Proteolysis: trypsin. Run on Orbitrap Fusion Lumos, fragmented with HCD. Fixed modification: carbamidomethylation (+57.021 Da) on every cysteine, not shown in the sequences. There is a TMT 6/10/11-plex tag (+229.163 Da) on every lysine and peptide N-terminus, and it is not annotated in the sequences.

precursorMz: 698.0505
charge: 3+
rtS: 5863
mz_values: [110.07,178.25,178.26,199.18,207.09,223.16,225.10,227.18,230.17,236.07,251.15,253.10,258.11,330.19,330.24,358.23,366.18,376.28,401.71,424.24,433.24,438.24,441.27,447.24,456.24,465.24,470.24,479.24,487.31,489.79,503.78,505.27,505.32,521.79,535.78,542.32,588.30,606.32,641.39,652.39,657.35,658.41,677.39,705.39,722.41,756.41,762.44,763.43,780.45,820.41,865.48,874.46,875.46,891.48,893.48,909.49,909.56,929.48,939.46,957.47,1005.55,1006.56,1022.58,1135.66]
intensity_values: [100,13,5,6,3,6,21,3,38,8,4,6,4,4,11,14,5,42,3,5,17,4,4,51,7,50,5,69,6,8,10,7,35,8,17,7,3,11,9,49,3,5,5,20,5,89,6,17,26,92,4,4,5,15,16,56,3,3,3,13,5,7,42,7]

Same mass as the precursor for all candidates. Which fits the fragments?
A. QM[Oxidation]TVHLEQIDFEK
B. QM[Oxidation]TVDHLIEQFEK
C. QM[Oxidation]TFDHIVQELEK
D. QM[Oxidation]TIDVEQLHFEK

Option B, QM[Oxidation]TVDHLIEQFEK.

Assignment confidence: 99%
Annotation: 110.07 is immonium H; 820.41 is b5; 756.41 is b5-CH4SO; 479.24 is b6²⁺; 909.49 is y5; 652.39 is y3; 376.28 is y1; 1022.58 is y6; 230.17 is cleaved tag; 505.32 is y2; 780.45 is y4; 225.10 is int DH-CO; 705.39 is b4; 763.43 is y4-NH3; 535.78 is b7²⁺; 893.48 is b6-CH4SO; 891.48 is y5-H2O; 358.23 is b1; 957.47 is b6; 330.24 is a1; 606.32 is b3; 641.39 is b4-CH4SO; 1006.56 is b7-CH4SO; 505.27 is b2; 1135.66 is y7; 542.32 is b3-CH4SO; 253.10 is int DH; 199.18 is int LI-CO; 223.16 is int HL-CO; 762.44 is y4-H2O; 487.31 is y2-H2O; 677.39 is a4; 470.24 is b6-H2O²⁺; 366.18 is int DHL; 1005.55 is y6-NH3; 441.27 is b2-CH4SO; 258.11 is int EQ; 251.15 is int HL; 929.48 is a6; 939.46 is b6-H2O; 227.18 is int LI; 588.30 is b3-H2O